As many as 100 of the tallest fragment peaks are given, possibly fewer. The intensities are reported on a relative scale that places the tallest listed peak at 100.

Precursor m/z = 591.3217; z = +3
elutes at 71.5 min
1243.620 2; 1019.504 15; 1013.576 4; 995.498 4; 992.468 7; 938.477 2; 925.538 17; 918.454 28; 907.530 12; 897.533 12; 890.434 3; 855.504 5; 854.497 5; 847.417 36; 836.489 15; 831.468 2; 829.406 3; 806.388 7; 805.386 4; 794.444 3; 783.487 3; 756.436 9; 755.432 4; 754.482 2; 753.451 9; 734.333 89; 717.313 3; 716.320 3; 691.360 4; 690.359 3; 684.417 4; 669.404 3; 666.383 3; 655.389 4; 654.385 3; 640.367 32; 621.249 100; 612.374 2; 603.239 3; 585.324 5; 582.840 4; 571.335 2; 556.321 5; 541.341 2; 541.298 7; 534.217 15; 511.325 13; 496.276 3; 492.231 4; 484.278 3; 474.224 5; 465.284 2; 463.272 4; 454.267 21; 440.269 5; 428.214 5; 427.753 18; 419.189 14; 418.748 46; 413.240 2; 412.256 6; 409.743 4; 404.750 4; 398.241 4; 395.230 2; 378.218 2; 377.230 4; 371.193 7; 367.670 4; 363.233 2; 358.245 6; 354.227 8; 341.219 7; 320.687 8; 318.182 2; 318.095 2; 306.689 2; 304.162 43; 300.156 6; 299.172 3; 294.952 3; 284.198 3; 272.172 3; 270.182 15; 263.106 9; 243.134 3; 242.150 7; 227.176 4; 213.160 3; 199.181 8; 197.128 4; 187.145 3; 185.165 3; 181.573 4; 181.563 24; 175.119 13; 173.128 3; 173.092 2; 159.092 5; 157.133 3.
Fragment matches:
175.119	y1 +R
304.162	y2 +E
419.189	y3 +D
534.217	y4 +D
621.249	y5 +S
734.333	y6 +L
367.670	y6²⁺
847.417	y7 +L
918.454	y8 +A
1019.504	y9 +T
270.182	b2 +VK[Acetyl]
341.219	b3 +A
511.325	b4 +K[Acetyl]
640.367	b5 +E
320.687	b5²⁺
753.451	b6 +L
377.230	b6²⁺
854.497	b7 +T
427.753	b7²⁺
925.538	b8 +A
463.272	b8²⁺
603.239	y5-H2O
716.320	y6-H2O
717.313	y6-NH3
829.406	y7-H2O
1243.620	y11-H2O
836.489	b7-H2O
418.748	b7-H2O²⁺
907.530	b8-H2O
454.267	b8-H2O²⁺
612.374	a5
173.092	internal-TA
199.181	internal-LL-CO
227.176	internal-LL
242.150	internal-K[Acetyl]A
243.134	internal-EL
300.156	internal-K[Acetyl]E
318.095	internal-SDD
371.193	internal-AK[Acetyl]E
395.230	internal-K[Acetyl]EL-H2O
412.256	internal-K[Acetyl]AK[Acetyl]
413.240	internal-K[Acetyl]EL
484.278	internal-AK[Acetyl]EL
541.298	internal-K[Acetyl]AK[Acetyl]E
855.504	b7 M+1
Call: VK[Acetyl]AK[Acetyl]ELTALLSDDER (confidence 0.65); [Acetyl]-VKAK[Acetyl]ELTALLSDDER (confidence 0.05)
The site of the modification is ambiguous.

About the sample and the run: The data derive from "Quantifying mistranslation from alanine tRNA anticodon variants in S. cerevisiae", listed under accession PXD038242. Sample species: Saccharomyces cerevisiae. Conditions of this sample: material: cells; medium: medium lacking leucine and uracil. Digestion protease: trypsin. Peptides were fragmented with HCD and the spectra were recorded on Orbitrap Eclipse.